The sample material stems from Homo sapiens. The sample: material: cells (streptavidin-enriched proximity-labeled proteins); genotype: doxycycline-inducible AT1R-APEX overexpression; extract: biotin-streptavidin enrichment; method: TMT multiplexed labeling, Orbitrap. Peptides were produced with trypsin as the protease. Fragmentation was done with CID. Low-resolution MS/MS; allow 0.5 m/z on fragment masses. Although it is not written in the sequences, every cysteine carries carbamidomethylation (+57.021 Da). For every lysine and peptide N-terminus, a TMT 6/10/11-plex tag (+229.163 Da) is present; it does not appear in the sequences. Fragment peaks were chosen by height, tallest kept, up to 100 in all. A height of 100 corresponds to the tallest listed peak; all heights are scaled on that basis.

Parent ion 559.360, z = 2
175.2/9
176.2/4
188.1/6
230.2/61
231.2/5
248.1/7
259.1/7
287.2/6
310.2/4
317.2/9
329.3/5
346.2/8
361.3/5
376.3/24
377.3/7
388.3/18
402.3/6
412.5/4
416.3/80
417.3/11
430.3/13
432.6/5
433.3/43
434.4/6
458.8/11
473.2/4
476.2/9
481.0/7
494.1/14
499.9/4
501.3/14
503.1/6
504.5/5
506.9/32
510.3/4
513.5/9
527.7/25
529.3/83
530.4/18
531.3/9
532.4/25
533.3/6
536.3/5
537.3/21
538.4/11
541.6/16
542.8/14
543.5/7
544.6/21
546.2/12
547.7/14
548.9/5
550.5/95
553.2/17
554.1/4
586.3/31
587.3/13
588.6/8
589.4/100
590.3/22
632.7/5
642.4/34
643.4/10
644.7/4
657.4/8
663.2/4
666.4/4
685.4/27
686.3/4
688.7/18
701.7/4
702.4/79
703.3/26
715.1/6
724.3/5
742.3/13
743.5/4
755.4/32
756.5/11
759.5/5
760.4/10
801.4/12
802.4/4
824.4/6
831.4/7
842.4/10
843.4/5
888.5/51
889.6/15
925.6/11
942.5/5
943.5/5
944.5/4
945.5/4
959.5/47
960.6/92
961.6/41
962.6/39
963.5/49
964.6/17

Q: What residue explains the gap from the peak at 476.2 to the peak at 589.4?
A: Difference 113.2, in line with leucine or isoleucine (L/I) (residue mass 113.1).

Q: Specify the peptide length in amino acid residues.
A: 8 residues long.

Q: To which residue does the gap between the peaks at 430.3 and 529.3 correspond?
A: Taking the difference yields 99.0, in agreement with valine (V), residue mass 99.1.

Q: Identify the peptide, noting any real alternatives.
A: SIVLLSTR
Chance of being right: 0.99

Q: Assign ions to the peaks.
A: {"y1+": 175.2, "y2-NH3+": 259.1, "b1+": 317.2, "y3-NH3+": 346.2, "a2+": 402.3, "b2+": 430.3, "y4+": 476.2, "a3+": 501.3, "b3+": 529.3, "b3+ 13C": 530.4, "precursor-H2O++": 550.5, "y5+": 589.4, "y5+ 13C": 590.3, "b4+": 642.4, "b4+ 13C": 643.4, "b5+": 755.4, "b5+ 13C": 756.5, "y7+": 801.4, "y7+ 13C": 802.4, "b6+": 842.4, "b6+ 13C": 843.4, "b7-H2O+": 925.6}